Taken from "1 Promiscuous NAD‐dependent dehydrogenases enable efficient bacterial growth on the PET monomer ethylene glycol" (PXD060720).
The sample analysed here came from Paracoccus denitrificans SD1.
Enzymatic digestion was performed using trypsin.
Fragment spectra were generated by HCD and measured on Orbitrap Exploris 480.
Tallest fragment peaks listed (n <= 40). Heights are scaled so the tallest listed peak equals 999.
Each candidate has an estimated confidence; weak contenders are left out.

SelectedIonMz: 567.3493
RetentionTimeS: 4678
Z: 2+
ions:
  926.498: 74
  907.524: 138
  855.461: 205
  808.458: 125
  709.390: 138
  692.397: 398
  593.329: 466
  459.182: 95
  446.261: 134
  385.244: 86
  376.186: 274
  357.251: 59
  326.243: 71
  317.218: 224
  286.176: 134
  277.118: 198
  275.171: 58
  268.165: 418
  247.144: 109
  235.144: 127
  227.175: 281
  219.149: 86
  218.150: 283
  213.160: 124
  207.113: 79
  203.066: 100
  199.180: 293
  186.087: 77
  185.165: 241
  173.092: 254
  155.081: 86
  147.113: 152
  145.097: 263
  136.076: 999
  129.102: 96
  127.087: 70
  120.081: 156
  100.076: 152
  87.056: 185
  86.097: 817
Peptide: LLVVFSSIAGK (near certain)
Intensity explained: 28% | Cleavages seen: 5 of 10 | Species: Paracoccus denitrificans | Precursor neutral mass: 1132.684 Da | Order not shown by the fragments: F5-I8, A9-G10
Fragment ions: 86.097 -> Imm-L/I, 120.081 -> Imm-F, 129.102 -> y1-18, 147.113 -> y1, 199.180 -> a2, 227.175 -> b2, 275.171 -> y3, 326.243 -> b3, 709.390 -> y7, 808.458 -> y8, 907.524 -> y9
Probable co-eluting peptide: ATLVSDANAYVFEVAK, charge 3, m/z 566.63; its peaks: 173.092 -> b2, 218.150 -> y2, 286.176 -> b3, 317.218 -> y3, 385.244 -> b4, 446.261 -> y4, 593.329 -> y5, 692.397 -> y6, 855.461 -> y7, 926.498 -> y8